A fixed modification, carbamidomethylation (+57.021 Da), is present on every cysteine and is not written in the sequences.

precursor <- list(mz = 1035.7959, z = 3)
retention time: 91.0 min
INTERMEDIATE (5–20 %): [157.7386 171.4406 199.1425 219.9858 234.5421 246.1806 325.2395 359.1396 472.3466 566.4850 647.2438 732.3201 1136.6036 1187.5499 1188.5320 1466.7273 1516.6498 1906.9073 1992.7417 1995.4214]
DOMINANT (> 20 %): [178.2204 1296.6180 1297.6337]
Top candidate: GNK(gg)ACSPCSSQSSSSGICTDFWDLLVK (prob. 0.60); else another sequence or form (prob. 0.40)
Neutral mass: 3104.366 Da
Fragment assignments:
1296.6180: y(10)
732.3201: b(6)
1136.6036: y(9)
1466.7273: y(12)
1187.5499: y(21)(2+)
647.2438: internal-PCSSQS
472.3466: y(4)
246.1806: y(2)

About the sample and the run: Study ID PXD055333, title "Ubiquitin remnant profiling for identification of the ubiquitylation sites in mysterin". Organism(s): Homo sapiens. Experimental condition: strain: HEK293T; material: cells; genotype: mysterin ATPase mutant (K2426A/K2775A) overexpression; extract: K-ε-GG ubiquitin remnant peptide enrichment. Digested with trypsin. Note that the data were acquired on Orbitrap Fusion Lumos with HCD fragmentation.